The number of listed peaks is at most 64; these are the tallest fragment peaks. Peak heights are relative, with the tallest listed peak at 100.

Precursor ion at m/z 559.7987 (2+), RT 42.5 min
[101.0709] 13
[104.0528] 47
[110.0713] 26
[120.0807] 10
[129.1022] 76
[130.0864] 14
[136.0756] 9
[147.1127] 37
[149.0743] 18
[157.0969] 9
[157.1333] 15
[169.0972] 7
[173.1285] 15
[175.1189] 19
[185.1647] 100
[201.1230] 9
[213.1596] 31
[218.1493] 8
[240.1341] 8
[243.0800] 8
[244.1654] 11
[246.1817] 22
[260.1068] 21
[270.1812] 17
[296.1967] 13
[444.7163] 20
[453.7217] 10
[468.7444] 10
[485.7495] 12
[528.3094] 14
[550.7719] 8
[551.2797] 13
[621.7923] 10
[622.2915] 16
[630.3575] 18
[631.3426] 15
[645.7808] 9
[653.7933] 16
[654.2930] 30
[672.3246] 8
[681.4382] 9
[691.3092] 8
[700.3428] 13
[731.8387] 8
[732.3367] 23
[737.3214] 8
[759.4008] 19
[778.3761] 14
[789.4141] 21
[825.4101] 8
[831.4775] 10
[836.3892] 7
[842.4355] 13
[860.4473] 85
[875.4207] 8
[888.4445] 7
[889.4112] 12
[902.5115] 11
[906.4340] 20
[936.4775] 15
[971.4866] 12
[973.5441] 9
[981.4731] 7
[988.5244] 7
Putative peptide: LVQM[+15.9949]DAANLK
Estimated probability: 0.90
Modified residues: oxidation on M4; Chemical formula: C47H83N13O16S; Calculated monoisotopic mass: 1117.5801 Da; Explained intensity: 39%; Cleavages seen: 4 of 9
Explained peaks:
101.0709: imm(Q)
104.0528: imm(M)
129.1022: y1-H2O
130.0864: y1-NH3
147.1127: y1
185.1647: a2
213.1596: b2
444.7163: y8-H2O++
453.7217: y8++
551.2797: precursor-NH3++
631.3426: y6
778.3761: y7
842.4355: y8-CH4SO
889.4112: y8-NH3
906.4340: y8

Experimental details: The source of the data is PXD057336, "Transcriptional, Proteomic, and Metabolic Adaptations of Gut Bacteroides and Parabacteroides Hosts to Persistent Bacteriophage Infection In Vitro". The study asks how gut Bacteroides and Parabacteroides hosts adapt to persistent phage infection (crAss-like and other phages), allowing phage and host to coexist. Four phage-host pairs were serially co-cultured with phage, or without phage as controls, for 5 days in FAB medium, with 4 biological replicates each. Cell pellets and culture supernatants were collected at mid-log phase on day 5 for proteomics. The sample was digested using trypsin. Run on Orbitrap Exploris 480, fragmented with HCD.